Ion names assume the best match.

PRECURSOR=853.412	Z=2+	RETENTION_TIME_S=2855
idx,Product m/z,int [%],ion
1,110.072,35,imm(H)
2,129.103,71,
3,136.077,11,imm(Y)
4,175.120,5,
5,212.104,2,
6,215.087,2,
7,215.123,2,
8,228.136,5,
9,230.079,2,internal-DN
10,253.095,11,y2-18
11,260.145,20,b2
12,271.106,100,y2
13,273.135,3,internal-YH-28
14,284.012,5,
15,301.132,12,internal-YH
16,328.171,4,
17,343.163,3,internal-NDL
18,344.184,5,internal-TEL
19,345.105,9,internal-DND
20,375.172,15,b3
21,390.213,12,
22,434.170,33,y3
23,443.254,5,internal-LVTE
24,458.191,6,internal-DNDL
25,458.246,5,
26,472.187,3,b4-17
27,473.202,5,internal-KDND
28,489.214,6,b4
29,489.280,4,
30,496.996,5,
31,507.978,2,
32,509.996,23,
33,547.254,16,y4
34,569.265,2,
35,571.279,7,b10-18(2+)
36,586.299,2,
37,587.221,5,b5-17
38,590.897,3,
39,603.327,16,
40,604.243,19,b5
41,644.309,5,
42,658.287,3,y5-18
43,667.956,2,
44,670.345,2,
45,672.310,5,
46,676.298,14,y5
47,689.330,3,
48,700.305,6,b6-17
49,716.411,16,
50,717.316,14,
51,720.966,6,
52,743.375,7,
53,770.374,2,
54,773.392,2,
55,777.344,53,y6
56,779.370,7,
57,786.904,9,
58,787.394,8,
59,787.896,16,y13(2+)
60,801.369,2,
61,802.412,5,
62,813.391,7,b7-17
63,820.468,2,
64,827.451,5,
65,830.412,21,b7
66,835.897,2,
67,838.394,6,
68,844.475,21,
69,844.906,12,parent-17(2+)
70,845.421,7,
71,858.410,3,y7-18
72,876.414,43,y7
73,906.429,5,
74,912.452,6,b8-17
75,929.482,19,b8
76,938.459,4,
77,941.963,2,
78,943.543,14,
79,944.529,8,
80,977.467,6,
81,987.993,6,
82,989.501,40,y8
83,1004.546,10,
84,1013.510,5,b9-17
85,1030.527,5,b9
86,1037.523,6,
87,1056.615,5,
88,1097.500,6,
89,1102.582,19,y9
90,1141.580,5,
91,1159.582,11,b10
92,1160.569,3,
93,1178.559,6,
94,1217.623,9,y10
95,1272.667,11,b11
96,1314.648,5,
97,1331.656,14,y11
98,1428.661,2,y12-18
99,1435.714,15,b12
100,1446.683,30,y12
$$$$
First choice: MKDNDLLVTELYHD [confident]
Mods: none
Monoisotopic mass: 1704.8029 Da
Intensity explained: 63%
Protein: BTB/POZ domain-containing protein KCTD3 (KCTD3, Q9Y597)
Location: 349-362
Organism: Homo sapiens
Measured neutral mass: 1704.809 Da
Stretches of unproven order: H13-D14

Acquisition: The origin of the sample is Homo sapiens. Fragmented by HCD.